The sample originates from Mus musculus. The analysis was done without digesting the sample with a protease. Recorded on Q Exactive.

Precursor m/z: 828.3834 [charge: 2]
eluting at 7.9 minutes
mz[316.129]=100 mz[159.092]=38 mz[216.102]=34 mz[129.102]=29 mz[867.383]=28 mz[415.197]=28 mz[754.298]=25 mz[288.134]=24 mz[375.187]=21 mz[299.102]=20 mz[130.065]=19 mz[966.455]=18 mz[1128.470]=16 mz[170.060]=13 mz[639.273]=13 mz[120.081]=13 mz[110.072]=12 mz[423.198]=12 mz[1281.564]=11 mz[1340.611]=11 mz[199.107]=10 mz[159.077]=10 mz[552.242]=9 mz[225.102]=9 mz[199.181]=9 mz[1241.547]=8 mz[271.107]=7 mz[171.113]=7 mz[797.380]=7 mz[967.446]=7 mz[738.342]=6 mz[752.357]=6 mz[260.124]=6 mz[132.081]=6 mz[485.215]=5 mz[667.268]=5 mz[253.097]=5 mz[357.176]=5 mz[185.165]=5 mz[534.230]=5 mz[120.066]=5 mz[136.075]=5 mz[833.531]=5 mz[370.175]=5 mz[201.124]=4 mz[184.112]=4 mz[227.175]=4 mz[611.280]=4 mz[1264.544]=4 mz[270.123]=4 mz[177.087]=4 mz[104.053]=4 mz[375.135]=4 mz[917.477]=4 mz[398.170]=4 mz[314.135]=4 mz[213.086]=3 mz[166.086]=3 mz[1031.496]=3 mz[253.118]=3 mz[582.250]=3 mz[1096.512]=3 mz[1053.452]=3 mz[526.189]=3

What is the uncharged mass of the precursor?
Multiplying (m/z − 1.00728) by 2 gives a neutral mass of 1654.752 Da.

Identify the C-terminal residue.
T = threonine.

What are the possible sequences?
- WEVISDEHGIDPTGT 0.99

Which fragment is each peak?
imm(H) 110.07; y1 120.07; y2-H2O 159.08; imm(W) 159.09; int. GI 171.11; y2 177.09; int. PT 199.11; int. IS 201.12; int. DP 213.09; y3-H2O 260.12; a2 288.13; int. DPT 314.14; b2 316.13; y4-H2O 357.18; y4 375.19; b3 415.20; int. HGID 423.20; y8 797.38; b9 1053.45; y11 1128.47; y12 1241.55; b11 1281.56; y13 1340.61

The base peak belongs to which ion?
What appears at m/z 316.129 is b2, namely the first 2 residues (WE), charge 1+.

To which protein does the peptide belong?
Tubulin beta-4A chain (Tubb4a, Q9D6F9), residues 21 to 35 (shared; other genes: 2).

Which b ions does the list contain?
b2, b3, b9 and b11.

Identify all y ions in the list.
y1, y2, y4, y8, y11, y12 and y13.